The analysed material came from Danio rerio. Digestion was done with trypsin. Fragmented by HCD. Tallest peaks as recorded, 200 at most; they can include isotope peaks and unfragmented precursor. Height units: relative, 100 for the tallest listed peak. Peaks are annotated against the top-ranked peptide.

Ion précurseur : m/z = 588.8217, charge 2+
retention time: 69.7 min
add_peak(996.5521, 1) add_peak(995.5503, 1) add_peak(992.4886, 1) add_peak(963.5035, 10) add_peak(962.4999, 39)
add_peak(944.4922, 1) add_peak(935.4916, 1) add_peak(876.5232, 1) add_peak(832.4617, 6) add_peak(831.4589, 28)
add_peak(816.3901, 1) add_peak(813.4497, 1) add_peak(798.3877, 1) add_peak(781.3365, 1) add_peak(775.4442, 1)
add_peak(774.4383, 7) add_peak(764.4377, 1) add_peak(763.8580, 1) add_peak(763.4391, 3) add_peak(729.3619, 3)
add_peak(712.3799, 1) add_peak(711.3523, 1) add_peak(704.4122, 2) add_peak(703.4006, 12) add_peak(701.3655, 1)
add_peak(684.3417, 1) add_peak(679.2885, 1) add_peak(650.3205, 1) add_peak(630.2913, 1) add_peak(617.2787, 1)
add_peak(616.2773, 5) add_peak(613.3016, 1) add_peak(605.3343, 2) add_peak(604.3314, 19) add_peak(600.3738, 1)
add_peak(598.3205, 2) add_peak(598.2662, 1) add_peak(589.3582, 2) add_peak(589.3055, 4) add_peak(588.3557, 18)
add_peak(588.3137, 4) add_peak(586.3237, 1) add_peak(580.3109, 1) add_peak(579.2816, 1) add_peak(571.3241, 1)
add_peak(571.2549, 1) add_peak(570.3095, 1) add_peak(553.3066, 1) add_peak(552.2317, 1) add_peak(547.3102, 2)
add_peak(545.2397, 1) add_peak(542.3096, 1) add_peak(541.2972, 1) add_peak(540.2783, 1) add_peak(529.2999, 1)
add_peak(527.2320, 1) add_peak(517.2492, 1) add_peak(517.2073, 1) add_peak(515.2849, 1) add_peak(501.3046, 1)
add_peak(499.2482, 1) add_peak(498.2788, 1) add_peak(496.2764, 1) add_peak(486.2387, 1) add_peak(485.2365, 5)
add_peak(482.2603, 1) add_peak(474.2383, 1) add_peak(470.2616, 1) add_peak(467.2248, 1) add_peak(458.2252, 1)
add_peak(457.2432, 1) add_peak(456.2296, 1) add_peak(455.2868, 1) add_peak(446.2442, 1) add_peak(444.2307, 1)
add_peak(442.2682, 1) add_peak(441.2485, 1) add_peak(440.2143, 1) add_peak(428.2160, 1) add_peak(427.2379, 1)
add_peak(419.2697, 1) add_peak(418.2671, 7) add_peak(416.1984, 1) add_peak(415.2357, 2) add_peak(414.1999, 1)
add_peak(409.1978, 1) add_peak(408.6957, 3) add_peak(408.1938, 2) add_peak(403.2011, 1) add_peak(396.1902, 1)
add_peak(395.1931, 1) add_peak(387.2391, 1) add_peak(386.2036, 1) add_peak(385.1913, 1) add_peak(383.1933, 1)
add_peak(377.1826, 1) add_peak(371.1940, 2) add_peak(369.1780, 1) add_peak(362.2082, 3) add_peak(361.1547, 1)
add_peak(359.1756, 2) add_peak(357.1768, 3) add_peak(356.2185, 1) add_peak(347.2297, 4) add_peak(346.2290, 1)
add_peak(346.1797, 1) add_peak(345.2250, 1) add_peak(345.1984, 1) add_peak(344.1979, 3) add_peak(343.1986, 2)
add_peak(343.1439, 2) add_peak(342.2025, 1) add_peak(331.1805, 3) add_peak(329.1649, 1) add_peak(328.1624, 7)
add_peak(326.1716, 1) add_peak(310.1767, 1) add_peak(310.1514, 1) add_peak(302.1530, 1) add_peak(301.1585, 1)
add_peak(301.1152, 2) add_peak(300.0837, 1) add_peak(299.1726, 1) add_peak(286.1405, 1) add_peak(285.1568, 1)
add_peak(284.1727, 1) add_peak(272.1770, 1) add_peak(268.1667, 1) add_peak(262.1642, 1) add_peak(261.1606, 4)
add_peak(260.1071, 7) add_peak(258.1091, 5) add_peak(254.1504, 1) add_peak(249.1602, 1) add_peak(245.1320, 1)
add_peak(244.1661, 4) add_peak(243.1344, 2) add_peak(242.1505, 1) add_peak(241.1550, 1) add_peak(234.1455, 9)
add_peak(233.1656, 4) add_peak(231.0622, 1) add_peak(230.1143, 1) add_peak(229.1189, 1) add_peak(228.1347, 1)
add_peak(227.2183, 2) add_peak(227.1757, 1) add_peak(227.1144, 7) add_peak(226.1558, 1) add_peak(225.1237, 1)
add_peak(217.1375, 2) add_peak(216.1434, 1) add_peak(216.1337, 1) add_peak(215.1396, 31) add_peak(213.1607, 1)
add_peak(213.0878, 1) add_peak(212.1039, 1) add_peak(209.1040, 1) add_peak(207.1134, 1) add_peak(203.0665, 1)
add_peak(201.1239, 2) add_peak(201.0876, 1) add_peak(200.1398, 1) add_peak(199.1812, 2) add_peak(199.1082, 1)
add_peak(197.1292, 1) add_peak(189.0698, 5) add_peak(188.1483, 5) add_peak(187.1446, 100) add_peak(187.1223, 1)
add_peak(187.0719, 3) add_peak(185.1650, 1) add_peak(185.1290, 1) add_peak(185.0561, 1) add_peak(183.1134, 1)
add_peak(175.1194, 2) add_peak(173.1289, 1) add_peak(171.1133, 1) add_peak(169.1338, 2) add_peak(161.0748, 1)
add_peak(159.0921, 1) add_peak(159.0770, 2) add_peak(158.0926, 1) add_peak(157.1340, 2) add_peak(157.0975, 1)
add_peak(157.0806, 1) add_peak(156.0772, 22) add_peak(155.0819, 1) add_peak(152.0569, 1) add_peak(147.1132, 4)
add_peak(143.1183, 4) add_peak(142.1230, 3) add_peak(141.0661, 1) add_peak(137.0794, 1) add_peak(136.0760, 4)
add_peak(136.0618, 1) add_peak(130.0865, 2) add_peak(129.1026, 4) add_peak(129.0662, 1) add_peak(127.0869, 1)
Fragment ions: 129.0662 internal GA, 129.1026 y1-H2O, 130.0865 y1-NH3, 143.1183 internal AV-CO, 147.1132 y1, 157.0975 internal VG, 157.1340 internal AI-CO, 159.0770 internal GE-CO, 161.0748 internal MG-CO, 171.1133 internal AV, 173.1289 internal IS-CO, 183.1134 internal IS-H2O, 185.1290 internal AI, 187.0719 internal GE, 187.1446 a2, 188.1483 a2 13C, 189.0698 internal MG, 197.1292 b2-H2O, 201.0876 internal EA, 201.1239 internal IS, 215.1396 b2, 216.1337 y2-H2O, 216.1434 b2 13C, 217.1375 internal IM-CO, 228.1347 internal GAV, 234.1455 y2, 245.1320 internal IM, 258.1091 internal GEA, 260.1071 internal MGA, 285.1568 internal GAVG, 286.1405 internal VGE, 302.1530 internal IMG, 343.1986 y7-H2O 2+, 346.1797 b3, 347.2297 y3, 357.1768 internal AVGE, 359.1756 internal MGAV, 371.1940 internal GEAI, 385.1913 b4-H2O, 403.2011 b4, 418.2671 y4, 419.2697 y4 13C, 446.2442 a5, 456.2296 b5-H2O, 474.2383 b5, 529.2999 y5-H2O, 547.3102 y5, 580.3109 parent-NH3 2+, 586.3237 y6-H2O, 604.3314 y6, 605.3343 y6 13C, 703.4006 y7, 774.4383 y8, 775.4442 y8 13C, 813.4497 y9-H2O, 831.4589 y9, 832.4617 y9 13C, 944.4922 y10-H2O, 962.4999 y10, 963.5035 y10 13C
Proposed peptide: TIMGAVGEAISK
Chance of being right: 99%
Mods: none; Explained intensity: 63%; Backbone bonds with an ion: 10 of 11; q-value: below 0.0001; Order not fixed by the main ion series: T1-I2